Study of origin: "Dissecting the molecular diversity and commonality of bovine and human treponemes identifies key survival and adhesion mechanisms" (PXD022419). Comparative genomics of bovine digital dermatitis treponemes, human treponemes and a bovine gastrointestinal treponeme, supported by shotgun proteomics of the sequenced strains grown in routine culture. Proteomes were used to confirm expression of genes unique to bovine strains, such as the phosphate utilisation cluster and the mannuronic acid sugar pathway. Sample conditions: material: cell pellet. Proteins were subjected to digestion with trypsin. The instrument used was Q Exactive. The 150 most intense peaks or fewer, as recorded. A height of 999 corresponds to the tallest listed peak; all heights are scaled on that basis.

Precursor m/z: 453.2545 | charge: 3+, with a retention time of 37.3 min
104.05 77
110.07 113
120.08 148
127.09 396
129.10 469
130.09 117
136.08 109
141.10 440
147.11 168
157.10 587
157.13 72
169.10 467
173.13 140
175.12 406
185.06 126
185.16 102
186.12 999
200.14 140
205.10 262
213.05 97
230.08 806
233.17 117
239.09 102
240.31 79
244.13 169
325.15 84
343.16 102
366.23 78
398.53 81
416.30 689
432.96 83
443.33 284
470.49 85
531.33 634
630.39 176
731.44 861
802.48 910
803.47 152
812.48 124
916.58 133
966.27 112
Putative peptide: NVDNLATVDKLR
Estimated probability: 0.98
Lower-ranked matches: n/a
Modifications: none; Elemental formula: C57H100N18O20; Theoretical neutral mass: 1356.7361 Da; Mass error: +4.1 ppm; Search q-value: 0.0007; Order not shown by the fragments: N1-L5, K10-L11
Fragment matches: y1 (175.12), y3 (416.30), y4 (531.33), y5 (630.39), y6 (731.44), y6^2+ (366.23), y7 (802.48), y3-NH3^2+ (200.14), a2 (186.12), internal-DN (230.08), internal-DK (244.13), internal-DNL (343.16), y7 isotope (803.47)